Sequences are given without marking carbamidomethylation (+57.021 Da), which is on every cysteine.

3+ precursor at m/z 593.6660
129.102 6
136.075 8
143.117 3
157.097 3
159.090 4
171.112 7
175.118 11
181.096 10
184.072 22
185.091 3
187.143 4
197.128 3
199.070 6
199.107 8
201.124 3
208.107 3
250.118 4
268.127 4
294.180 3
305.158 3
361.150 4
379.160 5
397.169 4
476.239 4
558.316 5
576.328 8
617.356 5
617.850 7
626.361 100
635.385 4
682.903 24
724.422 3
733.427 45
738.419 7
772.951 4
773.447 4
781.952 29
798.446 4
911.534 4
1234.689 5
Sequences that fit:
  [+42.0106]-SSPTIPSRLYSLLFR: 0.99
Explained intensity: 77%
Backbone bonds with an ion: 8 of 14
Protein match: Cytochrome b-c1 complex subunit 9 (Uqcr10, Q8R1I1)
Position in protein: 2-16
Species: Mus musculus
Observed mass: 1777.976 Da
Residues the ladder does not order: S1-S2, P6-R8, S11-F14
Assigned peaks: 136.075 -> Imm-Y; 157.097 -> int(SP-CO); 171.112 -> int(PT-CO); 175.118 -> y1; 181.096 -> int(PT-H2O); 185.091 -> int(SP); 199.070 -> b2-H2O; 199.107 -> int(PT); 201.124 -> int(SL); 305.158 -> y2-NH3; 397.169 -> b4-H2O; 617.356 -> y10-H2O^2; 617.850 -> y10-NH3^2; 626.361 -> y10^2; 635.385 -> y5; 682.903 -> y11^2; 724.422 -> y12-H2O^2; 733.427 -> y12^2; 772.951 -> y13-H2O^2; 773.447 -> y13-NH3^2; 781.952 -> y13^2; 798.446 -> y6; 911.534 -> y7; 1234.689 -> y10-NH3

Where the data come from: Organism: Mus musculus. Experimental condition: genotype: wild type. Protein digestion was performed with trypsin. Spectra were acquired by HCD fragmentation; the instrument was Q Exactive Plus.